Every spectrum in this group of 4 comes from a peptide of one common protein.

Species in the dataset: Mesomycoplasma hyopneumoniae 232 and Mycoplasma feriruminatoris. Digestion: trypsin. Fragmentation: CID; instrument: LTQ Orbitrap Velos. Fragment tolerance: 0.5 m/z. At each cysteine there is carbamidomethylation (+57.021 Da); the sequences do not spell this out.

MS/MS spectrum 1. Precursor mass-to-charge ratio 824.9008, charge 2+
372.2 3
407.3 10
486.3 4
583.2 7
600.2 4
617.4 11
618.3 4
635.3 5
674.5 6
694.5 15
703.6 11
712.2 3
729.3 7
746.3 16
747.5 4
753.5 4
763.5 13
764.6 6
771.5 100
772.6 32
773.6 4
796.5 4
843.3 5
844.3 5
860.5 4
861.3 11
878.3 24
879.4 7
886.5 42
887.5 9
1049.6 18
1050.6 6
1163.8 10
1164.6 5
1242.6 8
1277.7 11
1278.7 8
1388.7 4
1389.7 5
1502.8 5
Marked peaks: y3 +FIK 407.3 | y5 +PI 617.4 | y6 +G 674.5 | y7 +P 771.5 | y8 +D 886.5 | y9 +Y 1049.6 | y10 +N 1163.8 | y11 +N 1277.7 | y12(2+) +Q 703.6 | b3 +NEQ 372.2 | b4 +N 486.3 | b5 +N 600.2 | b6 +Y 763.5 | b7 +D 878.3 | b11 1242.6 | b12 +F 1389.7 | b13 +I 1502.8 | y7-18 753.5 | y12-17 1388.7 | y12-18(2+) 694.5 | b5-17 583.2 | b6-17 746.3 | b7-18 860.5 | b7-17 861.3 | y5 13C 618.3 | b6-17 13C 747.5 | b6 13C 764.6 | y7 13C 772.6 | b7 13C 879.4 | y8 13C 887.5 | y9 13C 1050.6 | y10 13C 1164.6 | y11 13C 1278.7
Leading candidate: NEQNNYDPGPIFIK
P(correct): 99%
Competing matches: none

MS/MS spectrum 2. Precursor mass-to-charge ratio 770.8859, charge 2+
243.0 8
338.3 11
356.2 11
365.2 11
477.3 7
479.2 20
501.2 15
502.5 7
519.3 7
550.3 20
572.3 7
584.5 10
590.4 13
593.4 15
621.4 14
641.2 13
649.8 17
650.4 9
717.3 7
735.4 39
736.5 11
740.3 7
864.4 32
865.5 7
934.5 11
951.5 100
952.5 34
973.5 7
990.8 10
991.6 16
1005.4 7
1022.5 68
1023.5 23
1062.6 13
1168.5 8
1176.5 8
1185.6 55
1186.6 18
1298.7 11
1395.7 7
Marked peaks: y3 +FAK 365.2 | y4 +N 479.2 | y5 +A 550.3 | y6 +A 621.4 | y7 +N 735.4 | y8 +E 864.4 | y9 +S 951.5 | y10 +A 1022.5 | y11 +Y 1185.6 | y11(2+) 593.4 | y12 +I 1298.7 | y12(2+) 649.8 | b2 +EI 243.0 | b3 +I 356.2 | b4 +Y 519.3 | b5 +A 590.4 | b9 991.6 | b10 +A 1062.6 | b11 +N 1176.5 | y7-18 717.3 | y9-17 934.5 | y10-17 1005.4 | y11-17 1168.5 | y11-18(2+) 584.5 | b3-18 338.3 | b4-18 501.2 | b5-18 572.3 | b9-18 973.5 | y7 13C 736.5 | y8 13C 865.5 | y9 13C 952.5 | y10 13C 1023.5 | y11 13C 1186.6
Leading candidate: EIIYASENAANFAK
P(correct): 99%
Competing matches: none

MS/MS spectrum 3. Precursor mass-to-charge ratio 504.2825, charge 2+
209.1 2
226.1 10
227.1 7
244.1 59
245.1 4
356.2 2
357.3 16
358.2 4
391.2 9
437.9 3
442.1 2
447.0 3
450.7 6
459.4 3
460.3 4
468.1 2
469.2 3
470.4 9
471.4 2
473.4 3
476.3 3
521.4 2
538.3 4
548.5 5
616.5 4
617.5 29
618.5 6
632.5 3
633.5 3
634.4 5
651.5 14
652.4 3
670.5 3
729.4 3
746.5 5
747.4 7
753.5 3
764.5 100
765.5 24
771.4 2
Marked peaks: y3 +IPK 357.3 | y4 +L 470.4 | y5 +F 617.5 | y6 +F 764.5 | b3 +DQF 391.2 | b4 +F 538.3 | b5 +L 651.5 | b2-18 226.1 | b2 or y2 244.1 | y3 13C 358.2 | y4 13C 471.4 | y5 13C 618.5 | b5 13C 652.4 | y6 13C 765.5
Leading candidate: DQFFLIPK
P(correct): 99%
Competing matches: none

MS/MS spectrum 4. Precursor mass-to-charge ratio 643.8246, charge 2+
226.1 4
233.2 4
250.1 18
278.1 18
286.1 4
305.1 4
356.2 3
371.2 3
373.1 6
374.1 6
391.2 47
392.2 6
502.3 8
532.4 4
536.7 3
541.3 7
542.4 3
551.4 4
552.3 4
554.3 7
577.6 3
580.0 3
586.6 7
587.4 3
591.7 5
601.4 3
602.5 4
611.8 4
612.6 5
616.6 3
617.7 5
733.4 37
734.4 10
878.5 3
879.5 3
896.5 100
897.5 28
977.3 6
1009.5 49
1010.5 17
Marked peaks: y3 +ASK 305.1 | y5 +NL 532.4 | y7 +SN 733.4 | y8 +Y 896.5 | y9 +I 1009.5 | b2 +NY 278.1 | b3 +I 391.2 | b4 +Y 554.3 | y8-18 878.5 | b3-18 373.1 | a2 250.1 | b3 13C 392.2 | y7 13C 734.4 | y8 13C 897.5 | y9 13C 1010.5
Leading candidate: NYIYSNNLASK
P(correct): 99%
Competing matches: none

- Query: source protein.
  Uncharacterized protein (mhp468, Q600I7, Mesomycoplasma hyopneumoniae).

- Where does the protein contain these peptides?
  DQFFLIPK (235-242), NYIYSNNLASK (308-318), EIIYASENAANFAK (361-374), NEQNNYDPGPIFIK (495-508).

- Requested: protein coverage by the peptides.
  47 of 593 amino acid residues (8%).